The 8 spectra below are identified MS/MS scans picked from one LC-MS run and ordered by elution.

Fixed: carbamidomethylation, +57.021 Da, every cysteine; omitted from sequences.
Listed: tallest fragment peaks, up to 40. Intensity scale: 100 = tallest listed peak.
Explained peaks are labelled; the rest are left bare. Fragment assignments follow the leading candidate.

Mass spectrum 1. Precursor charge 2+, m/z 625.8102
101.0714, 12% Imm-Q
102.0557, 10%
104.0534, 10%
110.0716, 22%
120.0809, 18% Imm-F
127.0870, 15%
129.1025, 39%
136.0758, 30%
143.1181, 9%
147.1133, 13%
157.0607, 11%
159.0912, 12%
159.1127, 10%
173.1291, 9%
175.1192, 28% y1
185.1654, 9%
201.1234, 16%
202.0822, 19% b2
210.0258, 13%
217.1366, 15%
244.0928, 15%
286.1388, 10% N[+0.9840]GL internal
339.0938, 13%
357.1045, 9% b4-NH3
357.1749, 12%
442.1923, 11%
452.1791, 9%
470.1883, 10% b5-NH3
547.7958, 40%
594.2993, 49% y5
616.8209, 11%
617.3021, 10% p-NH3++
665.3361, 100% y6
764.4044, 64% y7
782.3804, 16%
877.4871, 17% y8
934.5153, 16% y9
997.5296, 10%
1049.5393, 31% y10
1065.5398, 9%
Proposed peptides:
1. SNN[+0.9840]GLVAGFQSR: 99%

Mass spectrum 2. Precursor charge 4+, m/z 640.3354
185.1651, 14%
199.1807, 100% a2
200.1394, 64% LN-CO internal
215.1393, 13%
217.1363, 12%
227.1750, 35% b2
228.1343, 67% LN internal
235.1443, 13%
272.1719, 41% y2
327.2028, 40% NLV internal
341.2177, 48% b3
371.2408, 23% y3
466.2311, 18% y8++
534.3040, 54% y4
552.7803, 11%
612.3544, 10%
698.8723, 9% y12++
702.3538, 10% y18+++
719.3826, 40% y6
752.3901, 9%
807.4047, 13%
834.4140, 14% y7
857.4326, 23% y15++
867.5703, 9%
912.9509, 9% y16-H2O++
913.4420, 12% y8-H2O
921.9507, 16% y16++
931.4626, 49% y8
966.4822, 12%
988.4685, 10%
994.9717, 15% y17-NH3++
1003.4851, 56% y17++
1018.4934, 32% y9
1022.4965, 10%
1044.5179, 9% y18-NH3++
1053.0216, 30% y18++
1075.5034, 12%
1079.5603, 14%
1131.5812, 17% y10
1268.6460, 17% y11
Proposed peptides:
1. LLNLVYETTDKHLSPDGQYVPR: 99%

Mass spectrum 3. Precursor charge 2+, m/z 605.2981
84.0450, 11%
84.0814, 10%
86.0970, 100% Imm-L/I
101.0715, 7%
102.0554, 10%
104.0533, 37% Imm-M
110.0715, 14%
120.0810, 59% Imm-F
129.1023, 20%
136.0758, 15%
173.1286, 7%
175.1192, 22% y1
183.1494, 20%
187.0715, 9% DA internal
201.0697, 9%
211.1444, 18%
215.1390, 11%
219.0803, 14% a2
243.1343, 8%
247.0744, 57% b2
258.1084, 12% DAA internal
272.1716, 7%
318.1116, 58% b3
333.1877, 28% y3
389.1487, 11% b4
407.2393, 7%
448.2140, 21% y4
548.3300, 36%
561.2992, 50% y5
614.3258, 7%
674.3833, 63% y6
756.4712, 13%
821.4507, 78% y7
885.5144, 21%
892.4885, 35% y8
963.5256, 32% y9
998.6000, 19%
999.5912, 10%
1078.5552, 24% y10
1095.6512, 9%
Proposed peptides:
1. MDAAFLLDASR: 99%

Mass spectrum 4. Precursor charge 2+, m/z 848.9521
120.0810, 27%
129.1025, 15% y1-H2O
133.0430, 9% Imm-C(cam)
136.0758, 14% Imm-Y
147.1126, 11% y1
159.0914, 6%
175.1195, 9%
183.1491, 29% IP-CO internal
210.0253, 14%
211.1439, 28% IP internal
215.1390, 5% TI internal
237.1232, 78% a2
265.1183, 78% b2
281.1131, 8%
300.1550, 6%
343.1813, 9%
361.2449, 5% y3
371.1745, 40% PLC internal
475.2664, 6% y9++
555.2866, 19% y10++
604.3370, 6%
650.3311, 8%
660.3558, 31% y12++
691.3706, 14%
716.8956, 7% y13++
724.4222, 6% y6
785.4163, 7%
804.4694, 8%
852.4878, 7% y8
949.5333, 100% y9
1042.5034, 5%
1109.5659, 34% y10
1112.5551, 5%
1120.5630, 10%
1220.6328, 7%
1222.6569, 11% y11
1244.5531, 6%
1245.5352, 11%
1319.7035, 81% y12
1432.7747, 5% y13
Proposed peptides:
1. TYIPLCPGAYTVTIK: 99%

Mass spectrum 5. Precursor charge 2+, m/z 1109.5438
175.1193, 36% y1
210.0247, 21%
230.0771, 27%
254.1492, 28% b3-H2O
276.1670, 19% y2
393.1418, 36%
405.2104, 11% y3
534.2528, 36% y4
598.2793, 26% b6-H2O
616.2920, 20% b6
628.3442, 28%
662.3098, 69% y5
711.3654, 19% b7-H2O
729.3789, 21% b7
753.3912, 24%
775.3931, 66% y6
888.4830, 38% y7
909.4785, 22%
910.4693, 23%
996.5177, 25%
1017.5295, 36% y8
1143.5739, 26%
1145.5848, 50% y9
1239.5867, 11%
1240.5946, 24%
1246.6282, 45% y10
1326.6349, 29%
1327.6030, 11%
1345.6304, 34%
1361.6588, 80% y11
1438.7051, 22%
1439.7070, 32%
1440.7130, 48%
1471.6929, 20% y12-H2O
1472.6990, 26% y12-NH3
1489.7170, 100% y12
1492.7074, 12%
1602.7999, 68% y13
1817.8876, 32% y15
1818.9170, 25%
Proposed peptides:
1. ASLESQLQDTQELLQEETR: 99%

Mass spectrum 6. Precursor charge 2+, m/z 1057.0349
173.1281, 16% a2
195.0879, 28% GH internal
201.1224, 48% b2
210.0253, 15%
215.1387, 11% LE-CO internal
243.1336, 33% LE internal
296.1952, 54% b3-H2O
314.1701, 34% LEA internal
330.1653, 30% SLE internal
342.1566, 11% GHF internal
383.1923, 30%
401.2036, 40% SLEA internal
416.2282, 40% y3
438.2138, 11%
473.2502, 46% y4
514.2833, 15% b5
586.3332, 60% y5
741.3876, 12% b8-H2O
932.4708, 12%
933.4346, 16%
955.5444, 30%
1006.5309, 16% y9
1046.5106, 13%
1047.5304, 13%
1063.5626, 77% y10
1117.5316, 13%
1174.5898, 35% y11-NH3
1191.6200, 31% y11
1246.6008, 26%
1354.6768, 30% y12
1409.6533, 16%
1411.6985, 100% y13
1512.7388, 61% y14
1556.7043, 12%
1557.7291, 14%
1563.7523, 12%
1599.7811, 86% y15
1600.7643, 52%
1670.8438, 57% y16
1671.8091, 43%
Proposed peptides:
1. LSLEASTGYQGSSFVLGHFI: 99%

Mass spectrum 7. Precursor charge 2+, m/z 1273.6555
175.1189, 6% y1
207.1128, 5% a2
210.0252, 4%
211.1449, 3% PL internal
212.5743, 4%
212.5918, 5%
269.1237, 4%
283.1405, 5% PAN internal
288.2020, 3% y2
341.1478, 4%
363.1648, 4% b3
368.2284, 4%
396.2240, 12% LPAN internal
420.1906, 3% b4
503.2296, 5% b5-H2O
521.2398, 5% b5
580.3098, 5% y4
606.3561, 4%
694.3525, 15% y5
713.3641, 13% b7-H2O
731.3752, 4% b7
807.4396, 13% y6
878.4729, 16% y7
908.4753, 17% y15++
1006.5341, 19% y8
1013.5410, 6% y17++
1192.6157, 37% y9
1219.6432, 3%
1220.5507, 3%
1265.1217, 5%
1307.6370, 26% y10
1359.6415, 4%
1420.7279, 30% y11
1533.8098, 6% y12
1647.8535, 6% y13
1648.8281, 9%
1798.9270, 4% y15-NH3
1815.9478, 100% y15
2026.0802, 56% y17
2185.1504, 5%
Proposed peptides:
1. AYQGTPLPANILDWQALNYEIR: 99%

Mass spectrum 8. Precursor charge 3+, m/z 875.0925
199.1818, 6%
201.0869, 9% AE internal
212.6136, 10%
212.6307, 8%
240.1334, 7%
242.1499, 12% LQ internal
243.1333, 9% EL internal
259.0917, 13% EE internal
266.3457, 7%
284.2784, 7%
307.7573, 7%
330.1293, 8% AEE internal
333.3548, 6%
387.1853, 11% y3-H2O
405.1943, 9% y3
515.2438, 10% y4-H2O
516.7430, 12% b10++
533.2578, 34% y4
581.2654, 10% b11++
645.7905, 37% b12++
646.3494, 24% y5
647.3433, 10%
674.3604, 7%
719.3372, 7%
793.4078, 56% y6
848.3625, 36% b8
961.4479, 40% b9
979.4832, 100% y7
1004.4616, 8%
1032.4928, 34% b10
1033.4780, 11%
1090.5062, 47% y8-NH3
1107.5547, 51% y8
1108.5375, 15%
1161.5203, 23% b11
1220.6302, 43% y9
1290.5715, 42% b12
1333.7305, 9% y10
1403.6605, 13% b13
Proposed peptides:
1. ASESKDTELAEELLQWFLQEEK: 99%

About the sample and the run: Taxon: Homo sapiens. Conditions of this sample: material: lung tissue; clinical group: lung adenocarcinoma tumor; method: nanoLC-MS/MS, Q Exactive Plus, data-dependent, label-free. Spectra were acquired by HCD fragmentation.